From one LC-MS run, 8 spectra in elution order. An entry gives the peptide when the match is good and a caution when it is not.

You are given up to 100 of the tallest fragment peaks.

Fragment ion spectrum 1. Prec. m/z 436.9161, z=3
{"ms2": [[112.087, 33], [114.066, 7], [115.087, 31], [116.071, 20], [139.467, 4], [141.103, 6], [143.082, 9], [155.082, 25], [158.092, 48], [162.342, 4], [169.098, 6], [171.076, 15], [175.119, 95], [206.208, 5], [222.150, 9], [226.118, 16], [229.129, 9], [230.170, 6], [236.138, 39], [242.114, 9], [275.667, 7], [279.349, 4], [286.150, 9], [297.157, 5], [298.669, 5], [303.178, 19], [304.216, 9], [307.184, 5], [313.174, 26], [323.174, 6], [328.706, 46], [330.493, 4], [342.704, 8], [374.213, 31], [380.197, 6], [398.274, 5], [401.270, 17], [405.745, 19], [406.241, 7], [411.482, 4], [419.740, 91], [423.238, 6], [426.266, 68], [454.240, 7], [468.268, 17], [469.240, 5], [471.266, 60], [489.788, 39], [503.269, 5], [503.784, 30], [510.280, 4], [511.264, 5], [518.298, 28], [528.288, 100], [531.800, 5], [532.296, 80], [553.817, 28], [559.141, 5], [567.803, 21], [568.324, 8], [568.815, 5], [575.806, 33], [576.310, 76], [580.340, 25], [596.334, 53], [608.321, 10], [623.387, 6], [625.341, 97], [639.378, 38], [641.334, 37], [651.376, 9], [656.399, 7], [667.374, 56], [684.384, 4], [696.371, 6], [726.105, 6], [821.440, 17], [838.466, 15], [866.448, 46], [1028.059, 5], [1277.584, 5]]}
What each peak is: imm R-NH3 at 112.087, AP-CO internal at 141.103, P[Oxidation]G-CO internal at 143.082, PG internal at 155.082, y1-NH3 at 158.092, AP internal at 169.098, P[Oxidation]G internal at 171.076, y1 at 175.119, b2++ at 222.150, GAP internal at 226.118, y2-NH3 at 229.129, intact tag at 230.170, y5++ at 236.138, P[Oxidation]GA internal at 242.114, y3-NH3 at 286.150, PAGA internal at 297.157, b4-NH3++ at 298.669, y3 at 303.178, b4++ at 307.184, y7++ at 313.174, APGP internal at 323.174, b5++ at 342.704, y4 at 374.213, b7++ at 419.740, b2-NH3 at 426.266, y5-NH3 at 454.240, b8++ at 468.268, y5 at 471.266, y11-NH3++ at 503.269, b9++ at 503.784, y6-NH3 at 511.264, y6 at 528.288, b10++ at 532.296, b4-NH3 at 596.334, y7-NH3 at 608.321, y7 at 625.341, b5-NH3 at 667.374, b7-NH3 at 821.440, b7 at 838.466, y10 at 866.448
Best hit: [TMT6plex]-GRP[Oxidation]GAPGPAGAR
Probability: 0.75

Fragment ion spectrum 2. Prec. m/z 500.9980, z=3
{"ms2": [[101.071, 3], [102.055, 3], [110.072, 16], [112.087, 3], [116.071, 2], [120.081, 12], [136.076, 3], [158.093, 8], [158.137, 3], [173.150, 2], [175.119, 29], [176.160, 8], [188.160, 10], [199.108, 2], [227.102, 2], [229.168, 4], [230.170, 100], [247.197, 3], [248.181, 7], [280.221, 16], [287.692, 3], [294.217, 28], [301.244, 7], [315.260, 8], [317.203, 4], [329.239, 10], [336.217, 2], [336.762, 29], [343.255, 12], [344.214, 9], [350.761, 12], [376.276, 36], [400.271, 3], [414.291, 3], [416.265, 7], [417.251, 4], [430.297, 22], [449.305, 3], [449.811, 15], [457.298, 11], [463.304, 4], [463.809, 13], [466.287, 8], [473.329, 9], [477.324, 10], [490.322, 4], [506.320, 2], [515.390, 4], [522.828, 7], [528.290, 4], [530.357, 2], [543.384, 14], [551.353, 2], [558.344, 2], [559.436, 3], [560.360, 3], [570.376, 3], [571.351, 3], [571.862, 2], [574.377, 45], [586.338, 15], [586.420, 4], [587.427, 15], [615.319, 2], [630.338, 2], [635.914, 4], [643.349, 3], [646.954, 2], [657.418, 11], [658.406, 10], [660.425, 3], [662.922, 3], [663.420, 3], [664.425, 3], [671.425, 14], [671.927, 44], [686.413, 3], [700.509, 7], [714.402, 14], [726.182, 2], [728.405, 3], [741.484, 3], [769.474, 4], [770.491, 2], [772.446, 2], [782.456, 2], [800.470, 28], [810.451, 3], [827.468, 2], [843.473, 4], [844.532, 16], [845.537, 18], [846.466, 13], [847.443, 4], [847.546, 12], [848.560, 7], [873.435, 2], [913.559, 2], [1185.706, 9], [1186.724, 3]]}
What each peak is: imm E at 102.055, intact tag at 230.170, y3++ at 287.692, b1++ at 294.217, b2++ at 350.761, y1 at 376.276, b4++ at 463.809, y2 at 477.324, a1 at 559.436, y3 at 574.377, b1 at 587.427, b2 at 700.509, y5-H2O at 782.456, y5 at 800.470, y6 at 913.559
Best hit: [TMT6plex]-K[TMT6plex]IPEPTK[TMT6plex] via the M+1 peak
Probability: 0.85
Mods: a TMT 6/10/11-plex tag on the N-terminus, a TMT 6/10/11-plex tag on K1 and a TMT 6/10/11-plex tag on K7 | Molecular formula: C61[13C]12H125N12[15N]3O17 | Species: Homo sapiens

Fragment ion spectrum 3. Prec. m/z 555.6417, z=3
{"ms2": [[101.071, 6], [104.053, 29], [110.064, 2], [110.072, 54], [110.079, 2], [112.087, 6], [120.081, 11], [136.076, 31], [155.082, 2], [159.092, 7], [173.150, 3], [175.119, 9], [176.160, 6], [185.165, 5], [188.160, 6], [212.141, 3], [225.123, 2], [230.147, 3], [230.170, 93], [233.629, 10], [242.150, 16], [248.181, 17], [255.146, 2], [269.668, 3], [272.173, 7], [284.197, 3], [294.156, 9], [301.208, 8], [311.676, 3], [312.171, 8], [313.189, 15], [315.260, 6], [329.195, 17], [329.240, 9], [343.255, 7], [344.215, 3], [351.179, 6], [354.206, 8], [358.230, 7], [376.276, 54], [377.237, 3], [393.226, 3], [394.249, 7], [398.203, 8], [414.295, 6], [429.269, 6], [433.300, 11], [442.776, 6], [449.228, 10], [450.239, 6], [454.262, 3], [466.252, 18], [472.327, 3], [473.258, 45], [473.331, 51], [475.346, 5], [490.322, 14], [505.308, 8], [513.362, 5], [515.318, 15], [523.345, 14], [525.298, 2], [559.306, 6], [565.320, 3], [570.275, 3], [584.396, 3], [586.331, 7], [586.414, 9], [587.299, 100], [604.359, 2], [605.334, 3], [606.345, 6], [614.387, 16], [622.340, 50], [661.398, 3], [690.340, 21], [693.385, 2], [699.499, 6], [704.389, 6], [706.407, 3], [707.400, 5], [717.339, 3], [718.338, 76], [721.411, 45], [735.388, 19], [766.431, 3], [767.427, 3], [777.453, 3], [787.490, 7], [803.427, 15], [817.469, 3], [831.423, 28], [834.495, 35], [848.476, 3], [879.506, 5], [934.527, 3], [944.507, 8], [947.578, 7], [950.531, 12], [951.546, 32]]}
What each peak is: imm M at 104.053, imm H at 110.072, imm R-NH3 at 112.087, GP internal at 155.082, y1 at 175.119, intact tag at 230.170, y4++ at 233.629, y2-NH3 at 255.146, y2 at 272.173, GVH internal at 294.156, b1 at 301.208, y6++ at 311.676, y3-NH3 at 312.171, y3 at 329.195, GVHG internal at 351.179, b2 at 358.230, VGVH internal at 393.226, y4-NH3 at 449.228, y4 at 466.252, b3 at 473.258, a4 at 559.306, y5 at 565.320, b4-NH3 at 570.275, b4 at 587.299, y6 at 622.340, a5 at 690.340, y7-NH3 at 704.389, b5 at 718.338, y7 at 721.411, a6 at 803.427, y8-NH3 at 817.469, b6 at 831.423, y8 at 834.495, b7 at 944.507, y9 at 947.578
Best hit: [TMT6plex]-AGN[Deamidated]NMLLVGVHGPR
Probability: 0.95
Mods: a TMT 6/10/11-plex tag on the N-terminus and deamidation on N3 | Molecular formula: C69[13C]4H122N21[15N]O20S | Species: Homo sapiens

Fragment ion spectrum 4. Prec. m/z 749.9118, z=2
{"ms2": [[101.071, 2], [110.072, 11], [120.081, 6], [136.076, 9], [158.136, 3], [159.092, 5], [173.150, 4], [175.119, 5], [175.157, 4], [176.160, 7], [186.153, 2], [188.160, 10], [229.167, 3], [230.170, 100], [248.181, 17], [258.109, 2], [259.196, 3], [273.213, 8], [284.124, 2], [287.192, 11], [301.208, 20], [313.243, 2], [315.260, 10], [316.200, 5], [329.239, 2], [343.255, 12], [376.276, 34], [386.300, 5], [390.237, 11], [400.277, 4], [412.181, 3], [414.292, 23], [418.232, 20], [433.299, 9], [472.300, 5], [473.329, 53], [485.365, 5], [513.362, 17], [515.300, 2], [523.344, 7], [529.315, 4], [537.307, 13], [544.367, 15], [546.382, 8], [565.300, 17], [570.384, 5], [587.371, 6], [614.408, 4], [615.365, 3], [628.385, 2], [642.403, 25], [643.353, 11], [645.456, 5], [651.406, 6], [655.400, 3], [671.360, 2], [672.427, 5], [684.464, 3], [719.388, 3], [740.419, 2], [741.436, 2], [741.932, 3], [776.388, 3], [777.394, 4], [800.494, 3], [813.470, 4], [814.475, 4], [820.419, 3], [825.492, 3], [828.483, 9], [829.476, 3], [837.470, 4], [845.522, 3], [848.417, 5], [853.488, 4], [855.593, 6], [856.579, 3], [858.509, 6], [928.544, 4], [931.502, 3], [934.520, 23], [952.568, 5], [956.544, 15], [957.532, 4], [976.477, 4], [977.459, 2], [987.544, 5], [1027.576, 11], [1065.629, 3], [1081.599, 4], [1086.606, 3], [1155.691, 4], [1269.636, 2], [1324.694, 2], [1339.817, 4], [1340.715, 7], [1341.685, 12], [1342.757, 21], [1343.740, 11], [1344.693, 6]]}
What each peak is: imm Q at 101.071, imm F at 120.081, intact tag at 230.170, a1 at 259.196, PGE internal at 284.124, b1 at 287.192, y1 at 376.276, a2 at 390.237, PGEQ internal at 412.181, b2 at 418.232, y2 at 523.344, a3 at 537.307, b3 at 565.300, y3 at 651.406, a6 at 820.419, y5 at 837.470, b6 at 848.417, y6 at 934.520, b7 at 976.477, y7 at 1081.599
Best hit: [TMT6plex]-GMFPGEQFK[TMT6plex]
Probability: 0.99
Mods: a TMT 6/10/11-plex tag on the N-terminus and a TMT 6/10/11-plex tag on K9 | Molecular formula: C64[13C]8H109N13[15N]2O17S | Species: Homo sapiens

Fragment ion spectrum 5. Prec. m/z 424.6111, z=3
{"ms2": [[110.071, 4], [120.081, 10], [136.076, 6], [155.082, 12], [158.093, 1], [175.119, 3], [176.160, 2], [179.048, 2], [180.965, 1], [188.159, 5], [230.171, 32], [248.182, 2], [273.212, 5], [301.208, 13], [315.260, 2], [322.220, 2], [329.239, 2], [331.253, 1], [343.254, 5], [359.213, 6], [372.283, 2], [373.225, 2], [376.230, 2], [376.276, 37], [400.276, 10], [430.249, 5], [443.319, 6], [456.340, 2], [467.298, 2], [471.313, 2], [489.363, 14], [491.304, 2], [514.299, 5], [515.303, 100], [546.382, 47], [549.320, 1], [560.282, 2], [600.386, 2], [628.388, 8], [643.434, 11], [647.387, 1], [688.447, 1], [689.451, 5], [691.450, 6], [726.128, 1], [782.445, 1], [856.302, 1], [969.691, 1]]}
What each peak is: PG internal at 155.082, intact tag at 230.171, a1 at 273.212, b1 at 301.208, y4++ at 322.220, a2 at 372.283, y1 at 376.276, b2 at 400.276, y2 at 489.363, b3 at 515.303, y3 at 546.382, b4 at 628.388, y4 at 643.434
Best hit: [TMT6plex]-AVDIPGLK[TMT6plex] via the M+1 peak
Probability: 0.99
Mods: a TMT 6/10/11-plex tag on the N-terminus and a TMT 6/10/11-plex tag on K8 | Molecular formula: C53[13C]8H105N11[15N]2O15 | Species: Homo sapiens

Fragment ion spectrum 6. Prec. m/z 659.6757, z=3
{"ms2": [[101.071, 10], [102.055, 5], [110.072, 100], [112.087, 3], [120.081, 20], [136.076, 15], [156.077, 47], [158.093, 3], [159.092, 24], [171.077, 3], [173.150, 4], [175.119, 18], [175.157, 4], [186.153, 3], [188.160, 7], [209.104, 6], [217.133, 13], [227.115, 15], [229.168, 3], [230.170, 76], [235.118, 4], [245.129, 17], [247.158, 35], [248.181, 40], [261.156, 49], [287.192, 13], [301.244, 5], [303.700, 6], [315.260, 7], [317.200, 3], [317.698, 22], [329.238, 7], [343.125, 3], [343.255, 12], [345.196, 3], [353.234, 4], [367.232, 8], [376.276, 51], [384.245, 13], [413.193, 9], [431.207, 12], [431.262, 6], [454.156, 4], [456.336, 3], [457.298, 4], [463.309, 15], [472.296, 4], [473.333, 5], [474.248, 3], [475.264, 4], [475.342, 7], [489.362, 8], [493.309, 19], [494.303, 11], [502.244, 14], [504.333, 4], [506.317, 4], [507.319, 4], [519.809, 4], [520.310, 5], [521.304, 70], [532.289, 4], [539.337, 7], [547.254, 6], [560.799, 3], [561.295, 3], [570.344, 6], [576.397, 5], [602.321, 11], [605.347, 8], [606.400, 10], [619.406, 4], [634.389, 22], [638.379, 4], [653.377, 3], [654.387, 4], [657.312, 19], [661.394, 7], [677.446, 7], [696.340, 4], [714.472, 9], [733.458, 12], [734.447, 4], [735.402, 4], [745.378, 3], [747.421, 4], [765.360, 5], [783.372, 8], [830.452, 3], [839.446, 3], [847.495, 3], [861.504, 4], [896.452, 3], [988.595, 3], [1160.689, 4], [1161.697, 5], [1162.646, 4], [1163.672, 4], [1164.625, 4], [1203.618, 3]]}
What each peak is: imm Q at 101.071, imm H at 110.072, imm F at 120.081, y1 at 156.077, imm W at 159.092, y2-H2O at 209.104, PF-CO internal at 217.133, y2 at 227.115, intact tag at 230.170, PH internal at 235.118, PF internal at 245.129, b3++ at 261.156, b1 at 287.192, b4++ at 317.698, b5++ at 367.232, b2 at 384.245, y3 at 413.193, PFW internal at 431.207, b6++ at 431.262, a3 at 493.309, PFWA internal at 502.244, b3 at 521.304, b8++ at 532.289, b9++ at 560.799, b10-H2O++ at 602.321, b4 at 634.389, y5 at 657.312, b5 at 733.458
Best hit: [TMT6plex]-GPHLVQSDGTVPFWAH
Probability: 0.99
Mods: a TMT 6/10/11-plex tag on the N-terminus | Molecular formula: C89[13C]4H134N23[15N]O24 | Species: Homo sapiens

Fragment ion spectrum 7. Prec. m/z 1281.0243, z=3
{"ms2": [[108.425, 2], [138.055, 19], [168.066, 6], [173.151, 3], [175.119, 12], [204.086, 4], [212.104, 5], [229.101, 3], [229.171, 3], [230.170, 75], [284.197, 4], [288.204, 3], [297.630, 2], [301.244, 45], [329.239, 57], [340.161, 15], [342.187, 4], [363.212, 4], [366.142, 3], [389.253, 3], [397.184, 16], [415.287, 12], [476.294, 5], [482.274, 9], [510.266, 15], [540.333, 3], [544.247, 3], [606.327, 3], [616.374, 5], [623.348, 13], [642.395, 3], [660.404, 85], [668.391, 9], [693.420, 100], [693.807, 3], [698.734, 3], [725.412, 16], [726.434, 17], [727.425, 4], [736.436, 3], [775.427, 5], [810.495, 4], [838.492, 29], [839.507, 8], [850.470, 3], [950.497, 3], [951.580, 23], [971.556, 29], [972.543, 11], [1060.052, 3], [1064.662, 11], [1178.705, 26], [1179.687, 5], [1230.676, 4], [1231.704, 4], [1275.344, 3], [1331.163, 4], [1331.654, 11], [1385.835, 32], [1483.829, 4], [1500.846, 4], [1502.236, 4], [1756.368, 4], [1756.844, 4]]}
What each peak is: y1 at 175.119, PN internal at 212.104, PM internal at 229.101, intact tag at 230.170, GII internal at 284.197, y2 at 288.204, a1 at 301.244, b1 at 329.239, PNQ internal at 340.161, y3 at 389.253, PNQG internal at 397.184, GK[TMT6plex] internal at 415.287, PNQGI internal at 510.266, b3 at 540.333, PNQGII internal at 623.348, y6-H2O at 642.395, y6 at 660.404, b4 at 668.391, y11++ at 693.420, b5 at 725.412, y7 at 775.427, b6 at 838.492, b7 at 951.580, y9 at 971.556, b8 at 1064.662, b9 at 1178.705, y22++ at 1331.163, y22++ iso1 at 1331.654, y11 at 1385.835, y12-NH3 at 1483.829, y12 at 1500.846
Best hit: [TMT6plex]-VPNQGIIINPMLSDETNIC[Carbamidomethyl]N[Deamidated]GK[TMT6plex]PVDGLTTLR via the M+2 peak
Probability: 0.90
Mods: a TMT 6/10/11-plex tag on the N-terminus, carbamidomethylation on C19, deamidation on N20 and a TMT 6/10/11-plex tag on K22 | Molecular formula: C160[13C]8H282N42[15N]2O53S2 | Species: Homo sapiens

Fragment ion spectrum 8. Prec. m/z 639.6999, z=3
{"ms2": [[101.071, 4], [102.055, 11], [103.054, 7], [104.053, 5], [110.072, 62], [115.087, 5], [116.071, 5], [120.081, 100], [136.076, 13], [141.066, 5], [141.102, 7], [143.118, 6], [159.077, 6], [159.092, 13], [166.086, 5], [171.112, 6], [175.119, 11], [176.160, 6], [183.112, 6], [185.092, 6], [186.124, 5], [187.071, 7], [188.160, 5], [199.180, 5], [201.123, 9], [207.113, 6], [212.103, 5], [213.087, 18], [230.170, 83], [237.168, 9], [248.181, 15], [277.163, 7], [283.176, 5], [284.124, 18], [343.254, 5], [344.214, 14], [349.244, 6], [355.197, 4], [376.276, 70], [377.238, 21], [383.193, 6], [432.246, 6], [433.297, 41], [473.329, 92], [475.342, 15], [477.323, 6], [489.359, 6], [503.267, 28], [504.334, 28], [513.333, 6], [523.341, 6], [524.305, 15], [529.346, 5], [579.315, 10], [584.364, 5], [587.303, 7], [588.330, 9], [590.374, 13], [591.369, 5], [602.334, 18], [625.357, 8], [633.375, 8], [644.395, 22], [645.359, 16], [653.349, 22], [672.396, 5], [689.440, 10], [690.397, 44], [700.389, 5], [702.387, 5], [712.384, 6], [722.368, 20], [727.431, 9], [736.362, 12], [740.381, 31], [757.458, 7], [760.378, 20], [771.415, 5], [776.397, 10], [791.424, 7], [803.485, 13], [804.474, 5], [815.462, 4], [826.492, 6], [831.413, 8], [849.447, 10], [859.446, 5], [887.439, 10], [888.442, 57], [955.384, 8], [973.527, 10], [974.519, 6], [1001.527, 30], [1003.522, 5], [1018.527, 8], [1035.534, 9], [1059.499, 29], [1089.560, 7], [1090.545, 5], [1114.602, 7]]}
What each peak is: imm E at 102.055, imm F at 120.081, intact tag at 230.170, b1 at 344.214, y1 at 376.276, y2 at 433.297, y3 at 504.334, b3 at 588.330, y4 at 633.375, b4 at 645.359, y5-H2O at 672.396, y5 at 690.397, b5 at 760.378, y6 at 803.485, b6 at 831.413, b7 at 888.442, a8 at 973.527, b8 at 1001.527, b9 at 1114.602
Best hit: [TMT6plex]-NPFGN[Deamidated]AGLLLGEAGK[TMT6plex]
Probability: 0.99
Mods: a TMT 6/10/11-plex tag on the N-terminus, deamidation on N5 and a TMT 6/10/11-plex tag on K15 | Molecular formula: C81[13C]8H143N19[15N]2O25 | Species: Homo sapiens

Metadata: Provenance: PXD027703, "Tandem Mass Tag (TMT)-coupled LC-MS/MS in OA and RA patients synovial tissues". The sample derives from Homo sapiens. Quantitative proteomics comparing synovial tissue from rheumatoid arthritis and osteoarthritis patients undergoing joint replacement. Patient samples were pooled into three groups per disease, TMT-labelled, combined into one multiplex and fractionated by high pH reversed phase; each run is one fraction of the mixed sample. Experimental condition: run type: fraction series; material: synovial tissue; mixed groups: rheumatoid arthritis pools and osteoarthritis pools; extract: high pH reversed-phase peptide fraction. Enzyme: trypsin. Instrument: Q Exactive (fragmentation by HCD).